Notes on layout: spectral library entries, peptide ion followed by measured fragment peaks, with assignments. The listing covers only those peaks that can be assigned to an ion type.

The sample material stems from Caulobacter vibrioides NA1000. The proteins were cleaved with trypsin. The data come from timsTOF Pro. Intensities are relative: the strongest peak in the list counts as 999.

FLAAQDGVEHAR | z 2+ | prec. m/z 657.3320
233.1621	29	a2
261.1594	145	b2
332.1935	106	b3
383.2114	15	y3
403.2358	56	b4
447.7015	38	y8-NH3++
456.2218	43	y8++
512.2575	18	y4
583.8009	106	y11++
611.3253	66	y5
646.3237	25	b6
648.3301	31	prec-H2O++
668.3438	305	y6
765.3624	29	y7-H2O
766.3360	27	y7-NH3
783.3767	164	y7
785.3677	21	b8-NH3
893.4067	81	y8-H2O
911.4321	260	y8
913.4593	18	b9-H2O
982.4649	341	y9
1053.5076	639	y10
1313.6617	999	prec
Confidence: confident, 99%